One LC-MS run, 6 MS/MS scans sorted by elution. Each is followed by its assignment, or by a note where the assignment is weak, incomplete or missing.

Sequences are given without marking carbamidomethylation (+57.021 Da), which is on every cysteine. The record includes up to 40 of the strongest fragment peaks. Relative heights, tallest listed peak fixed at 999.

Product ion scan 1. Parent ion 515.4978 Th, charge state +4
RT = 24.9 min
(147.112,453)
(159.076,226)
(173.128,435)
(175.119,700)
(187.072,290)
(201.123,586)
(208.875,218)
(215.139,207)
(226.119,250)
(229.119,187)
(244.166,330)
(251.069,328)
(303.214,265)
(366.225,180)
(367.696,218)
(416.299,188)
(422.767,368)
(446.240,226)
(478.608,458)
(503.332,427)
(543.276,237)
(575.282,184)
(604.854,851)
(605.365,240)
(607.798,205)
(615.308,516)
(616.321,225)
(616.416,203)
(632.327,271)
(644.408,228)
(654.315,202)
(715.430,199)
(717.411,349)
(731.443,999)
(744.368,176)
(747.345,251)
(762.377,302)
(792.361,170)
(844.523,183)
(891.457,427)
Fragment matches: 175.119 [y1 +R], 303.214 [y2 +K], 416.299 [y3 +L], 644.408 [y5 +DL], 731.443 [y6 +S], 366.225 [y6 2+], 446.240 [y7 2+ +C], 201.123 [b2 +VT], 615.308 [b5 +REE], 762.377 [b6 +F], 744.368 [b6-H2O], 173.128 [a2], 229.119 [internal DL]
Best hit: VTREEFEEM(ox)CSDLLKR at M+1 (confidence 0.99)
Share of listed intensity explained: 38%
Precursor neutral mass: 2057.962 Da (M+1 peak)

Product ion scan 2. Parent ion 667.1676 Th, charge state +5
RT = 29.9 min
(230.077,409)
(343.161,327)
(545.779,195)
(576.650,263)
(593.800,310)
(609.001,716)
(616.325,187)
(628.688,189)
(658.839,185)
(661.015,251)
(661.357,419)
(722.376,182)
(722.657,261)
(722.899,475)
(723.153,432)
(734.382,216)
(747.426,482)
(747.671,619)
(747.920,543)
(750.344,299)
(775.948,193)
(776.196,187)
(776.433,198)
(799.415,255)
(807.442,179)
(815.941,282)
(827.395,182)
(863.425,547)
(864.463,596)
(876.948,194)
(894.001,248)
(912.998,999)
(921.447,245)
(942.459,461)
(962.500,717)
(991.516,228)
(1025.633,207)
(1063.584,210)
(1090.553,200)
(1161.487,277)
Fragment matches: 815.941 [y13 2+], 864.463 [y14 2+ +P], 576.650 [y14 3+], 912.998 [y15 2+ +P], 609.001 [y15 3+], 230.077 [b2 +ND], 343.161 [b3 +I]
Best hit: NDIVVSRPPIIYHPPPEIYHRPDIVVHR at M+3 (confidence 0.60); alternatively anything else (confidence 0.40)
Precursor neutral mass: 3330.802 Da (M+3 peak)

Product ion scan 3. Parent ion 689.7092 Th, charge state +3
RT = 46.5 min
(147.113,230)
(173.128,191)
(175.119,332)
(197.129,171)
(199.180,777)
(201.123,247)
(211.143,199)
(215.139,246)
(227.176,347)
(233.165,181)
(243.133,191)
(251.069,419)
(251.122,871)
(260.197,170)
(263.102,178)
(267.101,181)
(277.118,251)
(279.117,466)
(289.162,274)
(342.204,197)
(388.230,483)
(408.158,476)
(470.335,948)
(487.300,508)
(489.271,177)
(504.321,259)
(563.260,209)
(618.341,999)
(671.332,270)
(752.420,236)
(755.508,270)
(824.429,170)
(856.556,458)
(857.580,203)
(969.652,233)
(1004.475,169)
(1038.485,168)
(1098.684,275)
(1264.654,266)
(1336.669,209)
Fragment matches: 175.119 [y1 +R], 289.162 [y3 +GG], 388.230 [y4 +V], 487.300 [y5 +V], 618.341 [y6 +M], 1336.669 [y13], 227.176 [b2 +II], 342.204 [b3 +D], 489.271 [b4 +F], 1264.654 [b11], 199.180 [a2]
Best hit: IIDFIKFDTGNLAMVVGGR at M+1 (confidence 0.99)
Share of listed intensity explained: 35%
Precursor neutral mass: 2066.106 Da (M+1 peak)

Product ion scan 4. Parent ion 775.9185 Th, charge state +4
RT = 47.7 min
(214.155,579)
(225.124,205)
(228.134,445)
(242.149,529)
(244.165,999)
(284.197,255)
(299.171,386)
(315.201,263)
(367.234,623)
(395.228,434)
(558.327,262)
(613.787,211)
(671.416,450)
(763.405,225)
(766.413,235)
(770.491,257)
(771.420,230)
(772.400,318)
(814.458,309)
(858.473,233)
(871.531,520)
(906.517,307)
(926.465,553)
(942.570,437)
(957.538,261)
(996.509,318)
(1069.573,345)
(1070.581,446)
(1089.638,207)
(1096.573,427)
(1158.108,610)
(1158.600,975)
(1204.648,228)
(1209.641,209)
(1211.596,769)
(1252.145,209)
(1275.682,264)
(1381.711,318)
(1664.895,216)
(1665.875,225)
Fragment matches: 244.165 [y2 +PK], 315.201 [y3 +A], 558.327 [y5 +KD], 671.416 [y6 +L], 770.491 [y7 +V], 871.531 [y8 +T], 942.570 [y9 +A], 1089.638 [y10 +F], 1204.648 [y11 +D], 1275.682 [y12 +A], 1664.895 [y15 +FEL], 1158.108 [y21 2+], 772.400 [y21 3+], 1252.145 [y23 2+ +ST], 242.149 [b2 +QL], 299.171 [b3 +G], 1069.573 [b11], 225.124 [b2-NH3], 395.228 [b4-NH3], 996.509 [b19-H2O 2+], 214.155 [a2], 284.197 [internal LGI], 1070.581 [b11 iso1], 1158.600 [y21 2+ iso1]
Best hit: QLGIIASTPTSEHVFELADFATVLKDAPK at M+2 (confidence 0.99)
Share of listed intensity explained: 64%
Precursor neutral mass: 3099.645 Da (M+2 peak)

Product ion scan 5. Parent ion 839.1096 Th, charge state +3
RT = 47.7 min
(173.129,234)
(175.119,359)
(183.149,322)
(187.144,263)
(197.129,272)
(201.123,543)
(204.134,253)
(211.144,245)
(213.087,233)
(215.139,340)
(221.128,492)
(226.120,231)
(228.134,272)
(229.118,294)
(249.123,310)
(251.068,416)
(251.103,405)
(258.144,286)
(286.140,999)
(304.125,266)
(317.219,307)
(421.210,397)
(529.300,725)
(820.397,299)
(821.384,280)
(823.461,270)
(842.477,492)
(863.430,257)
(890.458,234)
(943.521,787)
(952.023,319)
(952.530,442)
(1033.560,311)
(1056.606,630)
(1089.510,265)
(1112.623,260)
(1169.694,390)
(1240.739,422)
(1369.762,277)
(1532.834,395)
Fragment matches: 204.134 [y2 +GK], 317.219 [y3 +L], 529.300 [y5 +PD], 842.477 [y8 +GKQ], 943.521 [y9 +T], 1056.606 [y10 +L], 1169.694 [y11 +I], 1240.739 [y12 +A], 1369.762 [y13 +E], 1532.834 [y14 +Y], 823.461 [y15 2+ +I], 952.023 [y18 2+ +TGV], 1033.560 [y19 2+ +Y], 286.140 [b3 +GLD], 258.144 [a3], 187.144 [internal LT-CO], 197.129 [internal LT-H2O], 201.123 [internal LD-CO], 213.087 [internal PD], 215.139 [internal LT], 226.120 [internal QP], 229.118 [internal LD], 421.210 [internal YTGV], 952.530 [y18 2+ iso1]
Best hit: GLDYYTGVIYEAILTGKQPDLGK at M+1 (confidence 0.99)
Share of listed intensity explained: 67%
Precursor neutral mass: 2514.307 Da (M+1 peak)

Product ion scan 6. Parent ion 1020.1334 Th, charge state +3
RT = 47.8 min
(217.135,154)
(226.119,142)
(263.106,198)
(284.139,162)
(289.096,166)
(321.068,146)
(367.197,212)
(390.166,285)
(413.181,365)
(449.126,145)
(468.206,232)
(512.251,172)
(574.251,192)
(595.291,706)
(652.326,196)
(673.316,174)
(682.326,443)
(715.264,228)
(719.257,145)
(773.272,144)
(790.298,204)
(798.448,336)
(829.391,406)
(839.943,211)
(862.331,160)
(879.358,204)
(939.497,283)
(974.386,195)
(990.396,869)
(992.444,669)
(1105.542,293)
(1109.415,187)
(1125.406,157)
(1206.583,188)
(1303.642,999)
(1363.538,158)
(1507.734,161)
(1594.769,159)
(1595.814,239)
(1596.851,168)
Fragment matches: 367.197 [y3 +YGK], 595.291 [y5 +PM], 682.326 [y6 +S], 829.391 [y7 +F], 992.444 [y8 +Y], 1105.542 [y9 +I], 1206.583 [y10 +T], 1303.642 [y11 +P], 652.326 [y11 2+], 1507.734 [y13 +GF], 1594.769 [y14 +S], 719.257 [b7], 790.298 [b8 +A], 974.386 [b10 +PS], 1363.538 [b13 +PYE], 773.272 [b8-NH3], 390.166 [internal PYE], 574.251 [internal PSPYE], 673.316 [internal PSPYEV]
Best hit: MDATANDAPSPYEVSGFPTIYFSPMYGK at M+2 (confidence 0.99)
Share of listed intensity explained: 55%
Precursor neutral mass: 3057.378 Da (M+2 peak)

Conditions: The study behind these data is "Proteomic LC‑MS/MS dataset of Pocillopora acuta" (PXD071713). organism=Pocillopora acuta. Pools of 10 larvae extracted with TFA and neutralised with Tris, reduced (TCEP), alkylated (chloroacetamide), trypsin-digested and C18-desalted. NanoLC on CSH C18 with a 45 min gradient, Q Exactive HF, positive ESI, Top20 DDA. Sample details: material: whole larvae (pool of 10); time: planula larva. Proteins were cut into peptides with trypsin. Note that the data were acquired on Q Exactive HF with HCD fragmentation.